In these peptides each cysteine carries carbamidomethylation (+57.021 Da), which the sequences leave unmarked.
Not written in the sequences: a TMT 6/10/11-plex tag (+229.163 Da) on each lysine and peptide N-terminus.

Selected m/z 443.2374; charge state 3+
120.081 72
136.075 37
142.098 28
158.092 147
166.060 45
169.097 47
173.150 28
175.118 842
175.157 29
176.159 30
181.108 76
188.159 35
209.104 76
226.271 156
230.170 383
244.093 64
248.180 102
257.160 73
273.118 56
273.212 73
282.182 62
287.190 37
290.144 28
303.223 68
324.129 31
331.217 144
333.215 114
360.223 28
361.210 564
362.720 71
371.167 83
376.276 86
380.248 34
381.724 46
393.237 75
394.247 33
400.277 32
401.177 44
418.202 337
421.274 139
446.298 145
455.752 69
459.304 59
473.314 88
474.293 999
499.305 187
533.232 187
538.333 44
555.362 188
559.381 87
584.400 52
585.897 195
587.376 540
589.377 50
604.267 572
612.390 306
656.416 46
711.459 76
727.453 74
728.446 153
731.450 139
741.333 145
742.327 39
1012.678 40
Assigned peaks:
ion	m/z
y(1)	175.12
y(2)	290.14
y(3)	418.20
y(4)	533.23
y(5)	604.27
y(6)	741.33
y(6)++	371.17
b(1)	361.21
b(2)	474.29
b(3)	587.38
b(4)++	362.72
b(6)++	455.75
y(1)-NH3	158.09
y(2)-NH3	273.12
y(3)-NH3	401.18
a(1)	333.22
a(2)	446.30
a(3)	559.38
int HA-CO	181.11
int HA	209.10
int DQ	244.09
int HAD	324.13
cleaved tag	230.17
Proposed peptide: MLIHADQDR
Reliability: very high, 99%
Modified residues: only the fixed ones
Precursor mass error: -1.0 ppm
Matched intensity: 63%
Cleavages seen: 8 of 8
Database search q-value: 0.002
Taxon: Homo sapiens
Measured neutral mass: 1326.690 Da
Residues the ladder does not order: none

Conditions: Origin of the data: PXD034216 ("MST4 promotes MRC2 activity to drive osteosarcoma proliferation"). The sample was obtained from Homo sapiens. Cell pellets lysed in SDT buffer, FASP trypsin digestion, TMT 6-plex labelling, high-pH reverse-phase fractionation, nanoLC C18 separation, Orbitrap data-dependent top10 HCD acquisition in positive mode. The proteins were cleaved with trypsin. The spectra come from Orbitrap Fusion, and fragmentation was by HCD.